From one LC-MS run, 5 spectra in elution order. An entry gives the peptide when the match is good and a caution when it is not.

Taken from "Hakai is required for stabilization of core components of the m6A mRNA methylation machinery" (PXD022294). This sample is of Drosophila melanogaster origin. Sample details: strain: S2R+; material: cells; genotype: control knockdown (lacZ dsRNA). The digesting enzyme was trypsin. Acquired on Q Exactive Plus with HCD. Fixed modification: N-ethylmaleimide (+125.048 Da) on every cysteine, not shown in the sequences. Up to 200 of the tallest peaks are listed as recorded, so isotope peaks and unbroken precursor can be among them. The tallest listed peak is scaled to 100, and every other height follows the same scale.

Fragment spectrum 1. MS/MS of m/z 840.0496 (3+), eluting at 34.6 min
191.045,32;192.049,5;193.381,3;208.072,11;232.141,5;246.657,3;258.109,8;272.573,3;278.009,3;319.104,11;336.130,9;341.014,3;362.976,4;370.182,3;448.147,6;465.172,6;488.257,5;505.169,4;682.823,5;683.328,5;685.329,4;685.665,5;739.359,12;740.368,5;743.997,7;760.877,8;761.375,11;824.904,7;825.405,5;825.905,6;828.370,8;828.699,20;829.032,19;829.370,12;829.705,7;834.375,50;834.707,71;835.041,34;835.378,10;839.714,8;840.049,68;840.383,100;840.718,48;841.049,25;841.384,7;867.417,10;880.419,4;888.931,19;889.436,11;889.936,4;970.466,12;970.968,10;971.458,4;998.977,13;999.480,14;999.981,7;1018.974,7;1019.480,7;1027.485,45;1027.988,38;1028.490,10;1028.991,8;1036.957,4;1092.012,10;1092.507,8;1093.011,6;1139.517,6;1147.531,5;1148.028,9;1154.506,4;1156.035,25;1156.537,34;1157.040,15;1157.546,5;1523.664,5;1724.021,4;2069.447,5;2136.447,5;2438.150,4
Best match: no reliable match

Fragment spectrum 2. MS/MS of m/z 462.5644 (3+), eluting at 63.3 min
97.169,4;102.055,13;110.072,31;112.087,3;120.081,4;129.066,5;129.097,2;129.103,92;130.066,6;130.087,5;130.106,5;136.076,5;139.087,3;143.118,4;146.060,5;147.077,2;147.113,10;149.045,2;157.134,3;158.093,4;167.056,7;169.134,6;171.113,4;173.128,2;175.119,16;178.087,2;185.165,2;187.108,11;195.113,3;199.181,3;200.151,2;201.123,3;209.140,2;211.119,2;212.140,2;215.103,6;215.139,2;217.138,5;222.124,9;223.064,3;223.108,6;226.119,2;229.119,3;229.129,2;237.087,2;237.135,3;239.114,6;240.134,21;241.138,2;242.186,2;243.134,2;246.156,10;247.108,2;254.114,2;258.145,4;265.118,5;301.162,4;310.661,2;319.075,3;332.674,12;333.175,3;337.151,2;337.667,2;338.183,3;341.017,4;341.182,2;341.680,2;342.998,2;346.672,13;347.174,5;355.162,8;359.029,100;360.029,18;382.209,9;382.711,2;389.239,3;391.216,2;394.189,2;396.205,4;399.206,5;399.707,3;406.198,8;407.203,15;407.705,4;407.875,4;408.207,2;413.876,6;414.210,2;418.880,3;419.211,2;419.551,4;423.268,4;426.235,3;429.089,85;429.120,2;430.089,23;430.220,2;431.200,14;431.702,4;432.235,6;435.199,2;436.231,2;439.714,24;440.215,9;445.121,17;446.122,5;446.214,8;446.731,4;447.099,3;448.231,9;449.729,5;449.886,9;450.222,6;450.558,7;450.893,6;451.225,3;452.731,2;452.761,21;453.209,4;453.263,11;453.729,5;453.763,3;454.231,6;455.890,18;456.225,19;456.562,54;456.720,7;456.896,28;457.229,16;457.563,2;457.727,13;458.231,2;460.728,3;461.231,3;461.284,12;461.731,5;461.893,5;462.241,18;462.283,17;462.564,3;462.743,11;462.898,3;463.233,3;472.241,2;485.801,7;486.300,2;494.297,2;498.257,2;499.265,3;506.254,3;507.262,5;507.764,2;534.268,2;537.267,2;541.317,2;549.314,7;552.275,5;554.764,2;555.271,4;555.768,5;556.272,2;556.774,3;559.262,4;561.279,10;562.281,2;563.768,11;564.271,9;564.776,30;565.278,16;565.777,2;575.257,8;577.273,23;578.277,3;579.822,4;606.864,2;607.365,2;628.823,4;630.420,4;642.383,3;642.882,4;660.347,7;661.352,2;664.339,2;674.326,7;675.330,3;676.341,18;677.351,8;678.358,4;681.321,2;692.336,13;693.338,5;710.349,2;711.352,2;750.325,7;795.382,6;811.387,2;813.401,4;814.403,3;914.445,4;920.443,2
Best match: EKDVTHVEW[Oxidation]AR [75%]
Interpreted peaks: 102.06 a1 | 110.07 imm H | 112.09 imm R-NH3 | 158.09 y1-NH3 | 175.12 y1 | 178.09 b3-H2O 2+ | 229.13 y2-NH3 | 240.13 b2-H2O | 241.14 b2-H2O M+1 | 246.16 y2 | 258.15 b2 | 338.18 VTH internal | 346.67 b6-H2O 2+ | 347.17 b6-H2O 2+ M+1 | 355.16 b3-H2O | 396.21 b7-H2O 2+ | 407.20 y6 2+ | 407.71 y6 2+ M+1 | 408.21 y6 2+ M+2 | 419.55 y10 3+ | 430.22 y3-H2O | 431.20 y3-NH3 | 448.23 y3 | 453.21 DVTH internal | 454.23 b4-H2O | 456.56 precursor-H2O 3+ | 456.90 precursor-H2O 3+ M+1 | 457.23 precursor-H2O 3+ M+2 | 457.56 precursor-H2O 3+ M+3 | 460.73 b8-H2O 2+ | 461.23 b8-H2O 2+ M+1 | 462.56 precursor 3+ | 462.90 precursor 3+ M+1 | 463.23 precursor 3+ M+2 | 472.24 b4 | 498.26 y8-H2O 2+ | 507.26 y8 2+ | 507.76 y8 2+ M+1 | 555.77 y9-H2O 2+ | 556.27 y9-H2O 2+ M+1 | 559.26 y4-H2O | 564.78 y9 2+ | 565.28 y9 2+ M+1 | 565.78 y9 2+ M+2 | 577.27 y4 | 578.28 y4 M+1 | 628.82 y10 2+ | 676.34 y5 | 692.34 b6-H2O | 693.34 b6-H2O M+1 | 710.35 b6 | 813.40 y6 | 814.40 y6 M+1 | 914.45 y7 | 920.44 b8-H2O

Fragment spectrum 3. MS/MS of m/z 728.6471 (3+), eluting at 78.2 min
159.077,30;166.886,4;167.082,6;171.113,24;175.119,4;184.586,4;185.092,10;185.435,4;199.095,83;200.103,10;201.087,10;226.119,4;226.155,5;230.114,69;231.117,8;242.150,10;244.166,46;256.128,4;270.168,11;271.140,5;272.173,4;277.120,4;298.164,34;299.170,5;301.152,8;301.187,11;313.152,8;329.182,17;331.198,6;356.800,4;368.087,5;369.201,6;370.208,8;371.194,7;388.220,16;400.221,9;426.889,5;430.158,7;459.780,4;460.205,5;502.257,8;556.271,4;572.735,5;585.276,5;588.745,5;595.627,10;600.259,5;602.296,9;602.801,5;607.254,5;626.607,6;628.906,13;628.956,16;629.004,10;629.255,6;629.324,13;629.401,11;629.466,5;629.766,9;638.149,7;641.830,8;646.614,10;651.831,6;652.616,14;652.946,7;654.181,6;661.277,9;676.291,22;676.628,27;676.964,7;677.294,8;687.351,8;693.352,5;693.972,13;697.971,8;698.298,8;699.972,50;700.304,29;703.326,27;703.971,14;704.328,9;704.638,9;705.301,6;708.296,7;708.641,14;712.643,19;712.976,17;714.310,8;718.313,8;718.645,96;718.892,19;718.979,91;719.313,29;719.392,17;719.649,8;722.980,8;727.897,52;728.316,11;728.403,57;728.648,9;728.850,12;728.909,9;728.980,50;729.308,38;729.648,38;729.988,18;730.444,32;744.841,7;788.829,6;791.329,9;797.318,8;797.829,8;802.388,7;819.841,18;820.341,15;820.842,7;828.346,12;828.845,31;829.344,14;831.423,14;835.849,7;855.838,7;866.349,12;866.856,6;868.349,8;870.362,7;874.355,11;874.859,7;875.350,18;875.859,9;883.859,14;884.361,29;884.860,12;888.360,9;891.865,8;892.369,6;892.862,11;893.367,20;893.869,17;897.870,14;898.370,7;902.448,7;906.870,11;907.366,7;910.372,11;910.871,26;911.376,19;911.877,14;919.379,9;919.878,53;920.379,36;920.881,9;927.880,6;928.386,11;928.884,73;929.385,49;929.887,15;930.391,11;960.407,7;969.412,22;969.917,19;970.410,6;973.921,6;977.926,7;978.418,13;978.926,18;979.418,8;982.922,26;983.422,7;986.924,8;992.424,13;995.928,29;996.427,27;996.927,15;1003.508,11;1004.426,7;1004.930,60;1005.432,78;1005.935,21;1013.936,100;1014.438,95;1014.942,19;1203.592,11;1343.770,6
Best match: SAAVAEGGDAVAETAKGEEGSPK, carrying an iron(III) ion in place of three protons (+52.911 Da) at an undetermined site [90%]
Interpreted peaks: 159.08 b2 | 226.16 y2-H2O | 230.11 b3 | 231.12 b3 M+1 | 242.15 AAV internal | 244.17 y2 | 301.19 a4 | 329.18 b4 | 331.20 y3 | 370.21 y4-H2O | 371.19 y4-NH3 | 388.22 y4 | 400.22 b5 | 502.26 y10 2+ | 602.30 y12 2+ | 602.80 y12 2+ M+1 | 651.83 y13 2+ | 687.35 y14 2+ | 703.33 y7 | 704.33 y7 M+1 | 722.98 precursor-NH3 3+ | 728.65 precursor 3+ | 828.35 y17 2+ | 831.42 y8 | 883.86 y18-H2O 2+ | 884.36 y18-H2O 2+ M+1 | 884.86 y18-H2O 2+ M+2 | 892.86 y18 2+ | 893.37 y18 2+ M+1 | 893.87 y18 2+ M+2 | 919.38 y19-H2O 2+ | 919.88 y19-NH3 2+ | 920.38 y19-NH3 2+ M+1 | 920.88 y19-NH3 2+ M+2 | 928.39 y19 2+ | 969.41 y20-NH3 2+ | 969.92 y20-NH3 2+ M+1 | 970.41 y20-NH3 2+ M+2 | 977.93 y20 2+ | 1003.51 y10 | 1004.43 y21-H2O 2+ | 1004.93 y21-NH3 2+ | 1005.43 y21-NH3 2+ M+1 | 1005.94 y21-NH3 2+ M+2 | 1203.59 y12

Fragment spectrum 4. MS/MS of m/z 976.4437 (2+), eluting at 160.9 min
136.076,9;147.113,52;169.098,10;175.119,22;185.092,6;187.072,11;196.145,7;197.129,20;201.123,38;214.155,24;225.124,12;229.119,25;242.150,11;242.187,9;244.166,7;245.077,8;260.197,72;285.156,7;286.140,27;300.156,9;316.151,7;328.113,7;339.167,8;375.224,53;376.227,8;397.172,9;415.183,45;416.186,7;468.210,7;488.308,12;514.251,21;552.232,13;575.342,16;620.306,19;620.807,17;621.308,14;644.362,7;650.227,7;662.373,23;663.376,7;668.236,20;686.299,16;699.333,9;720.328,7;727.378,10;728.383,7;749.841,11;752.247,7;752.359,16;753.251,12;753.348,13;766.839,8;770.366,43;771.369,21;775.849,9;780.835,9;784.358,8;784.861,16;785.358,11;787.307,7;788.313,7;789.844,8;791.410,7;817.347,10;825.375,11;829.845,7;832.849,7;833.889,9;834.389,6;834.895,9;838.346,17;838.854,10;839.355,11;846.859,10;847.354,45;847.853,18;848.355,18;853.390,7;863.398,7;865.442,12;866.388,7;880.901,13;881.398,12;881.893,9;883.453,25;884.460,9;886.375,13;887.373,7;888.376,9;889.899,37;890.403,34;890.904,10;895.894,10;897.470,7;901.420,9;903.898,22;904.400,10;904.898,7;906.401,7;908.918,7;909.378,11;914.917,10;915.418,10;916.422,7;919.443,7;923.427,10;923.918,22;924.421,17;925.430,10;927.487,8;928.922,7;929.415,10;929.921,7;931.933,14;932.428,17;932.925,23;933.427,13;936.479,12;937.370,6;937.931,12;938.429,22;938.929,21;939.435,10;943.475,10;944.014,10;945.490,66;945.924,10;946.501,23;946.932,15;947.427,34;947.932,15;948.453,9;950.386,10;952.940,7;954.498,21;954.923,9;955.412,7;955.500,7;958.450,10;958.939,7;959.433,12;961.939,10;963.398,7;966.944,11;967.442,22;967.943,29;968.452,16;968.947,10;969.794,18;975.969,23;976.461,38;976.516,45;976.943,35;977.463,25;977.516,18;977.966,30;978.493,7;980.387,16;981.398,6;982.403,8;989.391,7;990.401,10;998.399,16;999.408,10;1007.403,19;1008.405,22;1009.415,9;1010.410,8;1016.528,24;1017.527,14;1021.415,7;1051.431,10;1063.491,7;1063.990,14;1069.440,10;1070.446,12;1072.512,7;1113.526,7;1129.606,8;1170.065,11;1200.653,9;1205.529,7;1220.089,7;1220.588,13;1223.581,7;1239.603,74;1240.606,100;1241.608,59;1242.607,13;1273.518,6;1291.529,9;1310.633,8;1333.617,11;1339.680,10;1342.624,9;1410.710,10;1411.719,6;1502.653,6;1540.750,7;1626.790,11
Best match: DLGEVGQAIAPGESSIDLK with an iron(III) ion in place of three protons (+52.911 Da) (unlocalised) [90%]
Interpreted peaks: 147.11 y1 | 201.12 a2 | 229.12 b2 | 242.19 y2-H2O | 260.20 y2 | 285.16 VGQ internal | 286.14 b3 | 300.16 LGE internal | 316.15 SID internal | 375.22 y3 | 376.23 y3 M+1 | 397.17 b4-H2O | 415.18 b4 | 416.19 b4 M+1 | 488.31 y4 | 514.25 b5 | 575.34 y5 | 644.36 y6-H2O | 662.37 y6 | 663.38 y6 M+1 | 699.33 b7 | 752.36 b8-H2O | 753.35 b8-NH3 | 770.37 b8 | 771.37 b8 M+1 | 853.39 y17-H2O 2+ | 865.44 b9-H2O | 883.45 b9 | 884.46 b9 M+1 | 936.48 b10-H2O | 954.50 b10 | 955.50 b10 M+1 | 967.44 precursor-H2O 2+ | 967.94 precursor-H2O 2+ M+1 | 968.45 precursor-H2O 2+ M+2 | 968.95 precursor-H2O 2+ M+3 | 980.39 y9-H2O | 981.40 y9-H2O M+1 | 998.40 y9 | 999.41 y9 M+1 | 1051.43 y10-H2O | 1069.44 y10 | 1070.45 y10 M+1

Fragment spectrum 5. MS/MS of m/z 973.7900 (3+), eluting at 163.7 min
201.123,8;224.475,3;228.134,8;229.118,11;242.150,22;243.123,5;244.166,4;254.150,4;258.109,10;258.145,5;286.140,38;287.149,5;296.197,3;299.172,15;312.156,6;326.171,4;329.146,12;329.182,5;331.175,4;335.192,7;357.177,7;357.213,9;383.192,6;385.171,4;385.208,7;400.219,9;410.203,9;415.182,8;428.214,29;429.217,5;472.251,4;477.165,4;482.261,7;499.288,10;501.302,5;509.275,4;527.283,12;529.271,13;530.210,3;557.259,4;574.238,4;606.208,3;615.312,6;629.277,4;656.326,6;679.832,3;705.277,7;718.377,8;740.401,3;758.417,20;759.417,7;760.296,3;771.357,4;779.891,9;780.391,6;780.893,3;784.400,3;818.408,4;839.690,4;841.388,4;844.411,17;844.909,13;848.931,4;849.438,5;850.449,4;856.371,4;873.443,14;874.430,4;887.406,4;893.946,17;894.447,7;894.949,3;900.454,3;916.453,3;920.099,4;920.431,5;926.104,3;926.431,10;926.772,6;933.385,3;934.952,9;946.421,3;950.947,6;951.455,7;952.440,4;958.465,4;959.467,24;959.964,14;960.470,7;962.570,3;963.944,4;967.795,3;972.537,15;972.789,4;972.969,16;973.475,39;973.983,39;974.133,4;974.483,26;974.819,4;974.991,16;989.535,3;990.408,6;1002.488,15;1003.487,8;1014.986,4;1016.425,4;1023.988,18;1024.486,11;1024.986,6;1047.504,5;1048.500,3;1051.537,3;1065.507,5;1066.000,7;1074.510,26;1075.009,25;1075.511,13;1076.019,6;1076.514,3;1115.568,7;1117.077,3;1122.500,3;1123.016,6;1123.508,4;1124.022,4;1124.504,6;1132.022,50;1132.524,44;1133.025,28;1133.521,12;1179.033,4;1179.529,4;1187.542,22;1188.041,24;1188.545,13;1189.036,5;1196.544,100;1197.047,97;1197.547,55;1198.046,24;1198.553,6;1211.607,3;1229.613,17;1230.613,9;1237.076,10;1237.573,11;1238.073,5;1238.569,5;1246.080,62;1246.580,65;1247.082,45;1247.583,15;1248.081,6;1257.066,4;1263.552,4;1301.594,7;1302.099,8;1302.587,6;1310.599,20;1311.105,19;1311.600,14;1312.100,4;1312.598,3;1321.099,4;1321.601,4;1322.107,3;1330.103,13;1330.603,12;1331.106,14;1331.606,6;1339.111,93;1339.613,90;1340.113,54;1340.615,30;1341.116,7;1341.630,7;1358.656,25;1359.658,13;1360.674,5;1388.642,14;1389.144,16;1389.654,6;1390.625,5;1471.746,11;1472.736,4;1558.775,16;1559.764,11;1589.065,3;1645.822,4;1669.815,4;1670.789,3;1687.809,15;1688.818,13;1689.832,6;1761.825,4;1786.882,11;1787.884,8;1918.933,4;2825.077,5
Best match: AAVGEVEDTEMVESIENLEDTKGHSTK at M+1 [99%]
Interpreted peaks: 201.12 SI internal | 228.13 NL internal | 229.12 EV internal | 242.15 b3 | 286.14 VGE internal | 299.17 b4 | 335.19 y3 | 357.18 IEN internal | 385.21 VGEV internal | 400.22 a5 | 410.20 b5-H2O | 415.18 GEVE internal | 428.21 b5 | 429.22 b5 M+1 | 472.25 y4 | 477.17 DTEM internal | 499.29 a6 | 509.28 b6-H2O | 527.28 b6 | 529.27 y5 | 615.31 y11 2+ | 656.33 b7 | 679.83 y12 2+ | 740.40 y7-H2O | 758.42 y7 | 759.42 y7 M+1 | 771.36 b8 | 779.89 y14 2+ | 780.39 y14 2+ M+1 | 780.89 y14 2+ M+2 | 844.41 y15 2+ | 844.91 y15 2+ M+1 | 873.44 y8 | 893.95 y16 2+ | 894.45 y16 2+ M+1 | 894.95 y16 2+ M+2 | 926.10 y25 3+ | 926.43 y25 3+ M+1 | 926.77 y25 3+ M+2 | 950.95 y17-NH3 2+ | 951.46 y17-NH3 2+ M+1 | 959.47 y17 2+ | 959.96 y17 2+ M+1 | 960.47 y17 2+ M+2 | 1002.49 y9 | 1003.49 y9 M+1 | 1014.99 y18-H2O 2+ | 1023.99 y18 2+ | 1024.49 y18 2+ M+1 | 1024.99 y18 2+ M+2 | 1065.51 y19-H2O 2+ | 1066.00 y19-H2O 2+ M+1 | 1074.51 y19 2+ | 1075.01 y19 2+ M+1 | 1075.51 y19 2+ M+2 | 1076.02 y19 2+ M+3 | 1115.57 y10 | 1123.02 y20-H2O 2+ | 1123.51 y20-H2O 2+ M+1 | 1132.02 y20 2+ | 1132.52 y20 2+ M+1 | 1133.03 y20 2+ M+2 | 1133.52 y20 2+ M+3 | 1187.54 y21-H2O 2+ | 1188.04 y21-H2O 2+ M+1 | 1188.55 y21-H2O 2+ M+2 | 1196.54 y21 2+ | 1197.05 y21 2+ M+1 | 1197.55 y21 2+ M+2 | 1198.05 y21 2+ M+3 | 1211.61 y11-H2O | 1229.61 y11 | 1230.61 y11 M+1 | 1237.08 y22-H2O 2+ | 1237.57 y22-H2O 2+ M+1 | 1238.07 y22-H2O 2+ M+2 | 1238.57 y22-H2O 2+ M+3 | 1246.08 y22 2+ | 1246.58 y22 2+ M+1 | 1247.08 y22 2+ M+2 | 1247.58 y22 2+ M+3 | 1301.59 y23-H2O 2+ | 1302.10 y23-H2O 2+ M+1 | 1310.60 y23 2+ | 1311.11 y23 2+ M+1 | 1311.60 y23 2+ M+2 | 1312.10 y23 2+ M+3 | 1330.10 y24-H2O 2+ | 1330.60 y24-H2O 2+ M+1 | 1331.11 y24-H2O 2+ M+2 | 1331.61 y24-H2O 2+ M+3 | 1339.11 y24 2+ | 1339.61 y24 2+ M+1 | 1340.11 y24 2+ M+2 | 1340.62 y24 2+ M+3 | 1358.66 y12 | 1359.66 y12 M+1 | 1388.64 y25 2+ | 1389.14 y25 2+ M+1 | 1389.65 y25 2+ M+2 | 1471.75 y13 | 1558.78 y14 | 1669.82 y15-H2O | 1670.79 y15-NH3 | 1687.81 y15 | 1688.82 y15 M+1 | 1689.83 y15 M+2 | 1786.88 y16 | 1787.88 y16 M+1